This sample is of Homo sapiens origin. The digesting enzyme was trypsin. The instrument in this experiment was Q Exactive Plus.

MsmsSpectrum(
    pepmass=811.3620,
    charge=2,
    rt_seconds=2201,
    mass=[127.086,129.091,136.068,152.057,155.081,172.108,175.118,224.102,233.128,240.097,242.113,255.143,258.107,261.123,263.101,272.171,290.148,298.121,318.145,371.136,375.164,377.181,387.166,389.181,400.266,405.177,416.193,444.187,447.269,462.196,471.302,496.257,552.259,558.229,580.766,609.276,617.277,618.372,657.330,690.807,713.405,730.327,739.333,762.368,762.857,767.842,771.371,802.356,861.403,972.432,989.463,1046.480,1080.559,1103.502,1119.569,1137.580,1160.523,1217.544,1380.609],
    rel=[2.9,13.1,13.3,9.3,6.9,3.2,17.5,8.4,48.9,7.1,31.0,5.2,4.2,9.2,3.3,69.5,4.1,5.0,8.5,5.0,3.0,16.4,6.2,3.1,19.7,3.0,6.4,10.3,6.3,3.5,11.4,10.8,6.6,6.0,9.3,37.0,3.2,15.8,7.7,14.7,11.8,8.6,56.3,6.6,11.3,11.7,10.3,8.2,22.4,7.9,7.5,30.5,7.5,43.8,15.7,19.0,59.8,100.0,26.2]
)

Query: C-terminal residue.
Arginine (R)

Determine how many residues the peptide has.
A total of 15 residues.

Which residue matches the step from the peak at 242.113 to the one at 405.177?
The gap equals 163.064 and corresponds to tyrosine (Y), which has a residue mass of 163.063.

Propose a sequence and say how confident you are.
  SGPYGGGGQY(+79.97)FAKPR [confident, 99%]

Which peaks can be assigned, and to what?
{"y1": 175.118, "y2": 272.171, "y3": 400.266, "y4": 471.302, "y5": 618.372, "y6": 861.403, "y7": 989.463, "y8": 1046.480, "y9": 1103.502, "y9 2+": 552.259, "y10": 1160.523, "y10 2+": 580.766, "y11": 1217.544, "y11 2+": 609.276, "y12": 1380.609, "y12 2+": 690.807, "y13 2+": 739.333, "y14 2+": 767.842, "b3": 242.113, "b4": 405.177, "b5": 462.196, "y2-NH3": 255.143, "y7-NH3": 972.432, "b3-H2O": 224.102, "b4-H2O": 387.166, "b5-H2O": 444.187, "b7-H2O": 558.229, "a4": 377.181, "prec-H3PO4 2+": 762.368, "prec-H2O 2+": 802.356, "int. GP-CO": 127.086, "int. GP": 155.081, "int. PY-CO": 233.128, "int. PY": 261.123, "int. GPY": 318.145, "int. GPYG": 375.164}